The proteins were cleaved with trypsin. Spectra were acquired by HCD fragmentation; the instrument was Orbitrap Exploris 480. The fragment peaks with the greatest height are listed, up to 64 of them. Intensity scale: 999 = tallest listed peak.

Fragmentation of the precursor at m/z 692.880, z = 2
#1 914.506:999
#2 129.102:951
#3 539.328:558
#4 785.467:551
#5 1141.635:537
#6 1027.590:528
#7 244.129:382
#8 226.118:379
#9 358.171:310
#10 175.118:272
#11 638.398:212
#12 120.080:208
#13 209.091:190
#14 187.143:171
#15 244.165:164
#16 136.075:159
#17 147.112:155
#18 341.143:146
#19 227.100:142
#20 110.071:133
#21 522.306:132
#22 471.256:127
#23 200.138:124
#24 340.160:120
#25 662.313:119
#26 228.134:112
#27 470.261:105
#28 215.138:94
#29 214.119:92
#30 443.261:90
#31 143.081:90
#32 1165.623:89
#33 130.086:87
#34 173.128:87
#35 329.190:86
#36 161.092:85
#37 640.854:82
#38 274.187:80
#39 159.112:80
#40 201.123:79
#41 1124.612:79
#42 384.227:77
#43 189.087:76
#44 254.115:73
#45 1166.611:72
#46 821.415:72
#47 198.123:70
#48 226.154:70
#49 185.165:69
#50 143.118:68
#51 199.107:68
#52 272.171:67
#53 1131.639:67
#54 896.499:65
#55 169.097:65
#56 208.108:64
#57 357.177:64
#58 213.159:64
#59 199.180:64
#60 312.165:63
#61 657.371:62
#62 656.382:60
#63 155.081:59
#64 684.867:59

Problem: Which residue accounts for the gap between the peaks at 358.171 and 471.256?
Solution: The gap equals 113.085 and corresponds to leucine or isoleucine (L/I), which has a residue mass of 113.084.

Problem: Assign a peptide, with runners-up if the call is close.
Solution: DKNIEFVPIGPR, 99%

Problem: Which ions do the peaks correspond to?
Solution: 914.506 [y8] | 539.328 [y5] | 785.467 [y7] | 1141.635 [y10] | 1027.590 [y9] | 244.129 [b2] | 226.118 [b2-H2O] | 358.171 [b3] | 175.118 [y1] | 638.398 [y6] | 120.080 [imm(F)] | 341.143 [b3-NH3] | 227.100 [b2-NH3] | 522.306 [y5-NH3] | 471.256 [b4] | 200.138 [internal NI-CO] | 340.160 [b3-H2O] | 228.134 [internal NI] | 443.261 [a4] | 329.190 [y3] | 1124.612 [y10-NH3] | 272.171 [y2] | 896.499 [y8-H2O] | 357.177 [internal NIE] | 312.165 [y3-NH3] | 155.081 [internal GP]

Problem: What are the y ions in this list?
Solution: y1, y2, y3, y5, y6, y7, y8, y9 and y10.